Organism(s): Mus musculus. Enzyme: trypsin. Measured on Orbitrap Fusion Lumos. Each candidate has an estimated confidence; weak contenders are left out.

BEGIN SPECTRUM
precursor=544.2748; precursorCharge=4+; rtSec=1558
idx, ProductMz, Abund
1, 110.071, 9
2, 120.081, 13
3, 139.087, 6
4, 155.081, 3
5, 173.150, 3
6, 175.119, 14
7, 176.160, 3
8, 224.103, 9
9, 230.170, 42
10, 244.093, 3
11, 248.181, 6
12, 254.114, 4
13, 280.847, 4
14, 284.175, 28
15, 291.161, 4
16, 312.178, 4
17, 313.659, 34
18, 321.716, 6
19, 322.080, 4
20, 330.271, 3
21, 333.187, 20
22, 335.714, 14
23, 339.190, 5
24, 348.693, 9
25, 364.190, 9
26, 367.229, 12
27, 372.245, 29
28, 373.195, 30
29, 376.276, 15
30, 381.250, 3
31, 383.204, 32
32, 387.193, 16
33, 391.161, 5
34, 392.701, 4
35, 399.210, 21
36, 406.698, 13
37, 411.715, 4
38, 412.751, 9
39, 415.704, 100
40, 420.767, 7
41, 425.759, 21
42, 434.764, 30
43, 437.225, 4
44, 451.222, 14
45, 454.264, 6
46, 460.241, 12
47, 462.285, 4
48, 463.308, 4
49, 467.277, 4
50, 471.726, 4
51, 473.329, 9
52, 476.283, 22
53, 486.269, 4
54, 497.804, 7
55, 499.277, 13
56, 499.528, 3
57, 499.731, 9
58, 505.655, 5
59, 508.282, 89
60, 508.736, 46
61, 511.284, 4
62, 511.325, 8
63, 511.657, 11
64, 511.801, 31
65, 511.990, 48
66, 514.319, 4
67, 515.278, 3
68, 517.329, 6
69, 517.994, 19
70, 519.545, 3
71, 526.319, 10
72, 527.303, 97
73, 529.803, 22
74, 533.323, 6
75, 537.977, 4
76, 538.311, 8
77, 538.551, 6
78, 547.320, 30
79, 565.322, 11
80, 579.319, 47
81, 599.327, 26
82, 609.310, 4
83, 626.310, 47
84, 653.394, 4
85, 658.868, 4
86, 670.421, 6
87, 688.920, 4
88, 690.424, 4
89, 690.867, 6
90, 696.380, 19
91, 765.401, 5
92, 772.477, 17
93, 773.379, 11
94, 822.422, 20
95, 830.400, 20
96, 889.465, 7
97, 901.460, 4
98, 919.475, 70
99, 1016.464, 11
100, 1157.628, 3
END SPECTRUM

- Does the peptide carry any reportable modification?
  Yes, list a TMT 6/10/11-plex tag on the N-terminus, oxidation on M7 and phosphorylation on S12.

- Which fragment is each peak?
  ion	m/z
y1+	175.119
y2+	312.178
y3+	399.210
y5+	599.327
y6+	696.380
y6++	348.693
b4+	670.421
b4++	335.714
b6++	434.764
b7++	508.282
b9+	1157.628
b9++	579.319
y5-H2O++	291.161
y7-H3PO4+	765.401
y7-H3PO4++	383.204
y8-H3PO4+	822.422
y8-H3PO4++	411.715
y9-H3PO4+	919.475
y9-H3PO4++	460.241
b4-NH3+	653.394
b6-H2O++	425.759
b7-H2O++	499.277
b12-H3PO4++	690.867
int PGS[Phospho]	322.080
imm H	110.071
whole tag	230.170

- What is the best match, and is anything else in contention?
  {"[TMT6plex]-RAVNPTM[Oxidation]AAPGS[Phospho]PSLSHR": "almost certain"}

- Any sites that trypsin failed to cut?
  No cut occurred after R1, so the count is 1.